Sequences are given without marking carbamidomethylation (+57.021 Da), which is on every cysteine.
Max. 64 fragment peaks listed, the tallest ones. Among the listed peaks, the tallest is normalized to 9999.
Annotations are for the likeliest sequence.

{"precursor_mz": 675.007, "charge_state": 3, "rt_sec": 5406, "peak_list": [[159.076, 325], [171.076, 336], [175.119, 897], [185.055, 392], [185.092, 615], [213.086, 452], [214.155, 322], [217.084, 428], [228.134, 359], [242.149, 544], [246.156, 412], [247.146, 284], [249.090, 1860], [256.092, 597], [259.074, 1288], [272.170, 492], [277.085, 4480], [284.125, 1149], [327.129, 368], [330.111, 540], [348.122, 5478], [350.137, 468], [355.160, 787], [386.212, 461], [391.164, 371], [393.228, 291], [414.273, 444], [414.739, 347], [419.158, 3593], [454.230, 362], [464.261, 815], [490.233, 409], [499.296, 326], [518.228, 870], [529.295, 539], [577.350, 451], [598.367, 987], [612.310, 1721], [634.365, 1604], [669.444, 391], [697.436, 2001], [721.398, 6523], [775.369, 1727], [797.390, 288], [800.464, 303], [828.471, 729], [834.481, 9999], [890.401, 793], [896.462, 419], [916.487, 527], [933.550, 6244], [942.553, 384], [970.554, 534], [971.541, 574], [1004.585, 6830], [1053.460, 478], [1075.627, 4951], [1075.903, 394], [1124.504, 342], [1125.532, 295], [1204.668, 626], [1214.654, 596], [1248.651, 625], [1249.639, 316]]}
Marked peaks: 175.12 -> y1; 272.17 -> y2; 386.21 -> y3; 414.74 -> b8(2+); 499.30 -> b5; 518.23 -> y8-H2O(2+); 598.37 -> b6; 612.31 -> y5; 669.44 -> a7; 697.44 -> b7; 775.37 -> y6; 828.47 -> b8; 890.40 -> y7; 942.55 -> a10; 970.55 -> b10; 1053.46 -> y8; 1124.50 -> y9; 1248.65 -> b12
Rank 1: RTALGVVMAAYDYPENPR
Probability correct: 0.99
Other possibilities: none
PTMs: none
Elemental formula: C89H139N25O27S
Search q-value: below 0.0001
From protein: Phosphoribosylamine--glycine ligase (purD, Q1LQA6)
Position in protein: 327-344
Taxon: Cupriavidus metallidurans
Measured neutral mass: 2021.999 Da
Residues the ladder does not order: R1-G5, P14-E15

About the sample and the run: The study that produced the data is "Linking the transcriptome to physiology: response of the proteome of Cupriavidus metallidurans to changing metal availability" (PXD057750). Sample species: Cupriavidus metallidurans CH34. Conditions of this sample: medium: Tris-buffered mineral salt medium with sodium gluconate. Digestion: trypsin. Instrument = Orbitrap Exploris 480; fragmentation = HCD.